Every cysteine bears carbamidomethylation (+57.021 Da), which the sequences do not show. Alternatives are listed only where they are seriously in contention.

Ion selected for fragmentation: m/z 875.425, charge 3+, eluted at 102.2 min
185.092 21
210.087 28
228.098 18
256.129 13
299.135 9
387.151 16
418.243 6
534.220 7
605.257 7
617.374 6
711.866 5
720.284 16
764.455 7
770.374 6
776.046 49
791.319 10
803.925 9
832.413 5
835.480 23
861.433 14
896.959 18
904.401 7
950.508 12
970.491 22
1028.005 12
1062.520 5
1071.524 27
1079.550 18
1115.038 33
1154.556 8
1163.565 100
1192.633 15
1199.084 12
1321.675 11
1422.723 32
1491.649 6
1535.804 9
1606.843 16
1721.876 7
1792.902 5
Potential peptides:
1) (carb)-SPAPSSDFADAITELEDAFSRQVK	firm, 99%
Chemical formula: C113H174N30O42; Calculated mass: 2623.2402 Da; Explained intensity: 91%
Ions assigned: internal PS 185.09 | b2-H2O 210.09 | b2 228.10 | internal APS 256.13 | b3 299.14 | internal PSSD 387.15 | y7 2+ 418.24 | internal PSSDF 534.22 | internal PSSDFA 605.26 | y5 617.37 | y12 2+ 711.87 | y21 3+ 776.05 | y14 2+ 803.93 | y7 835.48 | y15 2+ 861.43 | y16 2+ 896.96 | y8 950.51 | y17 2+ 970.49 | y18 2+ 1028.01 | y9-NH3 1062.52 | y19 2+ 1071.52 | y9 1079.55 | y20 2+ 1115.04 | y21-H2O 2+ 1154.56 | y21 2+ 1163.57 | y10 1192.63 | y22 2+ 1199.08 | y11 1321.68 | y12 1422.72 | y13 1535.80 | y14 1606.84 | y15 1721.88 | y16 1792.90

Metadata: The biological source of the sample is Homo sapiens. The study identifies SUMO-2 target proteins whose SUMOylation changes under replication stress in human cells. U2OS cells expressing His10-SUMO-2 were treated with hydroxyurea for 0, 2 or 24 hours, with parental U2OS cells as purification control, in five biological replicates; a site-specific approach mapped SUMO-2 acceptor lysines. Sample details: strain: U2OS; treatment: hydroxyurea; time: 24 h; extract: His10-SUMO-2 conjugate purification (denaturing). Proteins were digested with trypsin. Note that fragmentation was by HCD.